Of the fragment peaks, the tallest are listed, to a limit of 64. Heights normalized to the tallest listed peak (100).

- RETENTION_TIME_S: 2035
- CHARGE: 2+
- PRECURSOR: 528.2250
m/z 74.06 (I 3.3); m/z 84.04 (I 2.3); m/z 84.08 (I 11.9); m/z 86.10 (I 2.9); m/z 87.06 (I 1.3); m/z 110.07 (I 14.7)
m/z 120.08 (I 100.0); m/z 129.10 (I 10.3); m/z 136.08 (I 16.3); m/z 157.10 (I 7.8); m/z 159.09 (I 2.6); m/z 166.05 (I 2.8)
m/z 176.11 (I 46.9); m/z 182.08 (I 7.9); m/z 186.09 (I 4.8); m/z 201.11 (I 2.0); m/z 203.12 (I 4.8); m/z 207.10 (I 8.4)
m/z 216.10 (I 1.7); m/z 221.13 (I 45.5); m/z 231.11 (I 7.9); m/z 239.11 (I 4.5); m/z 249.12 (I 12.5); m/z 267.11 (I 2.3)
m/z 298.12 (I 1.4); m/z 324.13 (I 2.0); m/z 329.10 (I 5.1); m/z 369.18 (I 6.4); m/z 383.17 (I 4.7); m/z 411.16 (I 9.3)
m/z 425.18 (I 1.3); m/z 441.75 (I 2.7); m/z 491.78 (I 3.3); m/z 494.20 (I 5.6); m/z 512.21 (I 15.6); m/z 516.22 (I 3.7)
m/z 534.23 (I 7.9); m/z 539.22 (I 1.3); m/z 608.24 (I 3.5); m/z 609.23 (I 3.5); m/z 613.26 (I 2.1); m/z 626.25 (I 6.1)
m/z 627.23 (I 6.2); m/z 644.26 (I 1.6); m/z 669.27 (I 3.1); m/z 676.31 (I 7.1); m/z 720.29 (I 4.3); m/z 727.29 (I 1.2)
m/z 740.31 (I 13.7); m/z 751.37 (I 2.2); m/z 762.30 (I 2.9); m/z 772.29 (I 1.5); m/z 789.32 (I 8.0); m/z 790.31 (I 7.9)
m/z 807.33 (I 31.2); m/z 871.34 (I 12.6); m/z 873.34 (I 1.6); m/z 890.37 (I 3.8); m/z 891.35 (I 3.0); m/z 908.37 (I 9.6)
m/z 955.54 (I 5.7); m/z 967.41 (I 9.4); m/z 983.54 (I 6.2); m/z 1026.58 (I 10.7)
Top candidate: FTSGEHTNY
Probability correct: 0.99
Also possible: none
Formula: C46H62N12O17
Precursor error: -0.1 ppm
Matched intensity: 55%
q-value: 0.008
Neutral mass: 1054.435 Da
Residues the ladder does not order: G4-E5, H6-N8
Peak assignments:
120.08: imm F
221.13: a2
807.33: y7
136.08: imm Y
110.07: imm H
249.12: b2
908.37: y8
411.16: internal SGEH
789.32: y7-H2O
231.11: b2-H2O
534.23: y4
182.08: y1
790.31: y7-NH3
239.11: internal HT
720.29: y6
890.37: y8-H2O
516.22: y4-H2O
74.06: imm T
891.35: y8-NH3
267.11: internal EH
84.04: imm E-H2O
324.13: internal GEH
216.10: internal TN
87.06: imm N
425.18: internal GEHT

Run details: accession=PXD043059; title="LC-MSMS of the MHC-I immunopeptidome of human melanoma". The sample material stems from Homo sapiens. Sample conditions: extract: MHC class I immunoprecipitated peptides. The analysis was done without digesting the sample with a protease. Data were collected on orbitrap.